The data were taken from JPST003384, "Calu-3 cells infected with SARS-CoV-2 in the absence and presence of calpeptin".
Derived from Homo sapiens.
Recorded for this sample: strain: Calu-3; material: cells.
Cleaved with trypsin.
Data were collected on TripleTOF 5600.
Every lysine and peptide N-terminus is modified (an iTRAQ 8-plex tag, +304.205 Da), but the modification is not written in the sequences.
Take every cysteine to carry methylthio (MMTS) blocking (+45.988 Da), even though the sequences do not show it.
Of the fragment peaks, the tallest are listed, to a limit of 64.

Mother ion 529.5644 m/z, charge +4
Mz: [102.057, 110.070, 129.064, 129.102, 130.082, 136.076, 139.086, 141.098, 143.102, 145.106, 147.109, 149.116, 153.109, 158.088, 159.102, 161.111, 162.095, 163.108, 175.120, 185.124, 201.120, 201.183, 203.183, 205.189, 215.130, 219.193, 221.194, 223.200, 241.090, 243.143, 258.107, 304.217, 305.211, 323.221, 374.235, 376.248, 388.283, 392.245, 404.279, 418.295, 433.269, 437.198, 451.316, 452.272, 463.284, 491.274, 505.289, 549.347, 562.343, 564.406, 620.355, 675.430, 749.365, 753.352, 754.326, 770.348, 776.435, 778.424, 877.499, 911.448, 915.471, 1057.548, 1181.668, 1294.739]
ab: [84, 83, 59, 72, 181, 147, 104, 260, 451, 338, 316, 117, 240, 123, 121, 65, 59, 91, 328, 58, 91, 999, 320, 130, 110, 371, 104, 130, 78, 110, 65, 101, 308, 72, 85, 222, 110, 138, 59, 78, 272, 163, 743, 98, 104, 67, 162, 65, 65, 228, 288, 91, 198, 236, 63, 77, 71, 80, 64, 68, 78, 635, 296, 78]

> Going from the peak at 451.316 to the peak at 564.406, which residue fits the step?
A residue mass of 113.084, that of leucine or isoleucine (L/I), matches the observed gap of 113.090.

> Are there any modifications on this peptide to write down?
No, nothing to report.

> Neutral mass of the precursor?
The neutral mass is 2114.228 Da, from (m/z − 1.00728) × 4.

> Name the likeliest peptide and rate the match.
1) AEEDKLEQIK | 99%

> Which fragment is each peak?
451.316 [y(1)]; 564.406 [y(2)]; 376.248 [b(1)]; 505.289 [b(2)]; 749.365 [b(4)]; 1181.668 [b(5)]; 1294.739 [b(6)]; 776.435 [b(8)^2+]; 675.430 [y(3)-17]; 102.057 [Imm-E]; 305.211 [intact tag]